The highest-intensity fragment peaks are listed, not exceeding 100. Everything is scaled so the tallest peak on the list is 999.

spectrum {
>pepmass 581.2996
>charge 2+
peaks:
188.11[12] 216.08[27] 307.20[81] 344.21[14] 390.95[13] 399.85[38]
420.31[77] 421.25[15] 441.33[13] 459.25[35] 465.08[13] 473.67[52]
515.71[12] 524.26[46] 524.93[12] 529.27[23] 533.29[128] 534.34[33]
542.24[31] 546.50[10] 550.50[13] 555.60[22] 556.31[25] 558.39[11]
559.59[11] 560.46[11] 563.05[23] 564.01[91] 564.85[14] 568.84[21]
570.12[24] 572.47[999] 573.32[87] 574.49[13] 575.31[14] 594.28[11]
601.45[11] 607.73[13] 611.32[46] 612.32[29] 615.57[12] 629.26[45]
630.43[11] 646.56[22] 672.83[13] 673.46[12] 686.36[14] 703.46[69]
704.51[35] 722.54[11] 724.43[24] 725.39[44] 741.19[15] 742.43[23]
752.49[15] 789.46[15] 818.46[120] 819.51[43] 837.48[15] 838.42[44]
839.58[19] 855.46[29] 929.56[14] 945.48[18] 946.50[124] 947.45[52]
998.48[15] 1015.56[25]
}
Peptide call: NTQDGILLC[Carbamidomethyl]K
Posterior probability: 0.99
Modified residues: carbamidomethylation on C9 | Formula: C48H84N14O17S | Mass error: -1.1 ppm | Explained intensity: 73% | Cleavages seen: 8 of 9 | Precursor neutral mass: 1160.585 Da | Residues the ladder does not order: G5-I6
Fragment annotation: y2 (307.20); y3 (420.31); y4 (533.29); y6 (703.46); y7 (818.46); y8 (946.50); y8++ (473.67); y9++ (524.26); b2 (216.08); b4 (459.25); b6 (629.26); b7 (742.43); b8 (855.46); b9 (1015.56); b6-H2O (611.32); b7-H2O (724.43); b7-NH3 (725.39); b8-NH3 (838.42); p-H2O++ (572.47); y3 13C (421.25); y4 13C (534.34); b6 13C (630.43); y6 13C (704.51); y7 13C (819.51); b8-NH3 13C (839.58); y8 13C (947.45)

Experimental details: Organism(s): Magallana gigas. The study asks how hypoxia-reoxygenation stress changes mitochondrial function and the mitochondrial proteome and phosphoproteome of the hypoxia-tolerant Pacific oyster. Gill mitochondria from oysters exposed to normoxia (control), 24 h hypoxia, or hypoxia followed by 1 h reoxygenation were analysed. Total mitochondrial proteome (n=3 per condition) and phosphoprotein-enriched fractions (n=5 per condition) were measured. Gill mitochondria isolated; total proteins separated by 1D PAGE and in-gel trypsin digested (LTQ Orbitrap Classic), or phosphoproteins enriched with Pro-Q Diamond, short 1D PAGE cleanup, in-gel digestion, StageTips; C18 nanoLC, data-dependent CID MS/MS on LTQ Orbitrap Velos. Conditions of this sample: material: gill mitochondria; extract: phosphoprotein-enriched mitochondrial proteins. The peptides result from digestion with trypsin. Fragments were measured at unit resolution, so match them within 0.5 m/z.